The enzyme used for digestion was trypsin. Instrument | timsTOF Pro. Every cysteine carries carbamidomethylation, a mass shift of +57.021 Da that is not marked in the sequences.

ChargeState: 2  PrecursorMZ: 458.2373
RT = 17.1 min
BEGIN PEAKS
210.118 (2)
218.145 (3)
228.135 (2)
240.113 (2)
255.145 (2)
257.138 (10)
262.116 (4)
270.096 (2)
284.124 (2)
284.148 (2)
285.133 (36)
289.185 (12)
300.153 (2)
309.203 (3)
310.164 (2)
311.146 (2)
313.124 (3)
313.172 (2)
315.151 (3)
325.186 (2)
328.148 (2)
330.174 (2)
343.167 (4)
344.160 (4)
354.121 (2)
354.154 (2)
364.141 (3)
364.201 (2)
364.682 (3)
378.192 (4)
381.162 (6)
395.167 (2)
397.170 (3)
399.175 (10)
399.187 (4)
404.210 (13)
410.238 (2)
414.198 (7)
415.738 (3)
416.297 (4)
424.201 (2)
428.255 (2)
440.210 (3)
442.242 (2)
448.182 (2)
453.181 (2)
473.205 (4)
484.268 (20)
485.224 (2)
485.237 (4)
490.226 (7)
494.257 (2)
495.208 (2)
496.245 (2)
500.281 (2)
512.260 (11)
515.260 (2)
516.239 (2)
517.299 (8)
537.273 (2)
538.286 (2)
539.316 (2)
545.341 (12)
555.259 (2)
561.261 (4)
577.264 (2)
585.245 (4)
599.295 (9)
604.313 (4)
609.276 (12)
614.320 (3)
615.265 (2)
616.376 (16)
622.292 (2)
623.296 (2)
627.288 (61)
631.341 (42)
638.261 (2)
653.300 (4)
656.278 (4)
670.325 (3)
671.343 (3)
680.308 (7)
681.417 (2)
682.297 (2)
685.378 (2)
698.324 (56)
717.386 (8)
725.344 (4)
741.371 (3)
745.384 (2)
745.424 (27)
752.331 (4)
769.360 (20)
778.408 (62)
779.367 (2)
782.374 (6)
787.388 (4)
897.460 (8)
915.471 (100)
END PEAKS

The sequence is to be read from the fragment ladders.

Since the precursor at m/z 458.2373 has charge 2+, its neutral mass is 914.460 Da.

The y-ion series, read from the C-terminus, with a start of 19.018 (water plus a proton):
y 289.185: +270.167 = an open gap
y 404.210: +115.025 = D
y 517.299: +113.089 = L/I
y 631.341: +114.042 = N
y 778.408: +147.067 = F
The last y ion falls 137.06 short of MH+, which corresponds to H

Starting from a proton (1.007), the b series reads from the N-terminus:
b2 285.133: +284.126 = maybe F + H; order not shown
b3 399.175: +114.042 = N
b4 512.260: +113.085 = L/I
b5 627.288: +115.028 = D
b6 698.324: +71.036 = A
b7 769.360: +71.036 = A
Step from the final b ion to the whole peptide (MH+ - H2O): 128.10 = K

This spectrum was matched to HFNIDAAK, which has a computed mass of 914.461 Da. Telling L from I takes more than these masses.

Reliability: firm, 99%
Peak identities:
| m/z | ion |
|---|---|
| 289.185 | y3 |
| 404.210 | y4 |
| 517.299 | y5 |
| 631.341 | y6 |
| 778.408 | y7 |
| 285.133 | b2 |
| 399.175 | b3 |
| 512.260 | b4 |
| 627.288 | b5 |
| 698.324 | b6 |
| 769.360 | b7 |
| 614.320 | y6-NH3 |
| 381.162 | b3-H2O |
| 494.257 | b4-H2O |
| 609.276 | b5-H2O |
| 680.308 | b6-H2O |
| 752.331 | b7-NH3 |
| 257.138 | a2 |
| 484.268 | a4 |
| 599.295 | a5 |
| 670.325 | a6 |
| 915.471 | parent |
| 228.135 | int. NI |
| 262.116 | int. FN |
| 300.153 | int. IDA |
| 414.198 | int. NIDA |
| 490.226 | int. FNID |